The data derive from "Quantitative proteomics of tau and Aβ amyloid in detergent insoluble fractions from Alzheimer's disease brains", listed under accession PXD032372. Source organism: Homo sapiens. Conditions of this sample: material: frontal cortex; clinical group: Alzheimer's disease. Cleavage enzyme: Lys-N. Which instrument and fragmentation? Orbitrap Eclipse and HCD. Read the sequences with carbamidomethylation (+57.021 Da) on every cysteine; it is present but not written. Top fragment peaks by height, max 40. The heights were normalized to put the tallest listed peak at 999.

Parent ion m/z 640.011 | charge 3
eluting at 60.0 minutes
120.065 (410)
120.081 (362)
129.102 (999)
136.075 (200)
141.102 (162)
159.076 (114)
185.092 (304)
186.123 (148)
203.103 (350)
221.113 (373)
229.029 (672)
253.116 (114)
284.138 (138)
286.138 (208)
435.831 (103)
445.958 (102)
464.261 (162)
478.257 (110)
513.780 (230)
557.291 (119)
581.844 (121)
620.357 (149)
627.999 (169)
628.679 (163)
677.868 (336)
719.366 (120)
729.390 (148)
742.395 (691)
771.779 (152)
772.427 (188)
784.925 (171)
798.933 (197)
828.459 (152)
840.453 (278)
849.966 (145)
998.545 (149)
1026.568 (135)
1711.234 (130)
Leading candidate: KLASQNISRLQDELTTT
Est. probability: 90%
PTMs: none
Monoisotopic mass: 1917.0167 Da
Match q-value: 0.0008
Source protein: Protein phosphatase 1 regulatory subunit 21 (PPP1R21, Q6ZMI0)
Annotation: b13 2+ 742.395, y1 120.065, y2 221.113, y2-H2O 203.103, b12 2+ 677.868, b15-H2O 2+ 840.453, b14 2+ 798.933, b11 2+ 620.357